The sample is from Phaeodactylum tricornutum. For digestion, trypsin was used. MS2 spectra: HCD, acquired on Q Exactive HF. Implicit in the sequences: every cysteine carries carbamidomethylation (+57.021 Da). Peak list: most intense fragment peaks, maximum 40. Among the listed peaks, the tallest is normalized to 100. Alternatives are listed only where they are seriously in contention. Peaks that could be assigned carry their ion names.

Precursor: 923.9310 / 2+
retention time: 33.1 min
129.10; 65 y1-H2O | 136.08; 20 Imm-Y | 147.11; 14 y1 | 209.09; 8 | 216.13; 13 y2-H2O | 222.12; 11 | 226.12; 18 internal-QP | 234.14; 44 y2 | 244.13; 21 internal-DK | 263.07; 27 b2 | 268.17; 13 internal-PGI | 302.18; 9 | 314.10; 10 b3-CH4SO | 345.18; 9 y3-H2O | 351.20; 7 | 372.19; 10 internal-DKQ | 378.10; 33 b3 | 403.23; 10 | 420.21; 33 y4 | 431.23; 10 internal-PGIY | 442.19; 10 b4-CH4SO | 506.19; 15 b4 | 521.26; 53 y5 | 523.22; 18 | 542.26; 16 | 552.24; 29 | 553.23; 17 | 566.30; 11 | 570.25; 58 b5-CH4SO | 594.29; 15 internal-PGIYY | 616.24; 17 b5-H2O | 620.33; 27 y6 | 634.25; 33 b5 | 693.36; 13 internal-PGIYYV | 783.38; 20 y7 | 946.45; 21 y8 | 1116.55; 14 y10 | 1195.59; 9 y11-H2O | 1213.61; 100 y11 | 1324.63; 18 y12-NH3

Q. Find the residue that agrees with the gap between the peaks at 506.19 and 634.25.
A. Here the gap is 128.06, a match for glutamine (Q) with its residue mass of 128.06.

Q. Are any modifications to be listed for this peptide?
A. Yes, it carries oxidation on M1.

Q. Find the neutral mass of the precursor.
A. Mass (neutral) 1845.847 Da, computed as (m/z − 1.00728) × 2.

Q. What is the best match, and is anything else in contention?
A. M[+15.9949]DDKQPGIYYVTGESK 99%

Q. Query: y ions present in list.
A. y1, y2, y4, y5, y6, y7, y8, y10 and y11.

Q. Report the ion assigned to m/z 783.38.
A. That's y7 at m/z 783.38, in other words the last 7 residues (YVTGESK), charge 1+.